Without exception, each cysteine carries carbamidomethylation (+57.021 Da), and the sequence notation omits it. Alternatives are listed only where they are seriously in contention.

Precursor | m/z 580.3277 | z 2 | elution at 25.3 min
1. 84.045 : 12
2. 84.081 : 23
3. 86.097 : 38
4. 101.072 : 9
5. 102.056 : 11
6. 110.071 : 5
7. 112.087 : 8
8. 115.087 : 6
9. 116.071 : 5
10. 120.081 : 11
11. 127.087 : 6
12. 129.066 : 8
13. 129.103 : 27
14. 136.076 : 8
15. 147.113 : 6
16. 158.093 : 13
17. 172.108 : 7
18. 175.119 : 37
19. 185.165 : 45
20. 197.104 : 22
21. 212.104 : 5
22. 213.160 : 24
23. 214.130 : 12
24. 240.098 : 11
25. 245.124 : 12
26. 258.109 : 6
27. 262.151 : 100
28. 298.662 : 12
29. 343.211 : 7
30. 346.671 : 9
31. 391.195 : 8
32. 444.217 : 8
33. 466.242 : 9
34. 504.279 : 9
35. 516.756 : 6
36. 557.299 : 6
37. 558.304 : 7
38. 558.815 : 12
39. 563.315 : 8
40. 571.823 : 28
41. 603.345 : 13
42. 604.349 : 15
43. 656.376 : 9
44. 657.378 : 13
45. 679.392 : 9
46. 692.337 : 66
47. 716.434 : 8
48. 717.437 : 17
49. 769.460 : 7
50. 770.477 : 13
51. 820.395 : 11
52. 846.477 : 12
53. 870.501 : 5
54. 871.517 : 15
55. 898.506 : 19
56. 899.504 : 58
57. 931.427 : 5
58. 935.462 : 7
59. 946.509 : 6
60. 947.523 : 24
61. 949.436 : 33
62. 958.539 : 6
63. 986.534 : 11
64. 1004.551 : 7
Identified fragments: none
Assignment: not identified

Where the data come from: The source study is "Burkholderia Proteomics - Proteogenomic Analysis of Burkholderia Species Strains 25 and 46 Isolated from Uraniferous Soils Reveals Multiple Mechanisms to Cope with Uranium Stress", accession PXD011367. The sample comes from Burkholderia sp. H5.7(2011). Conditions of this sample: strain: SRS-46; genome: SAMN08567954; material: cells; treatment: uranyl nitrate; dose: 1000 µM uranium; time: 1 day; medium: 4 M medium with 0.04% yeast extract. For digestion, trypsin was used. What were the spectra measured on? Q Exactive.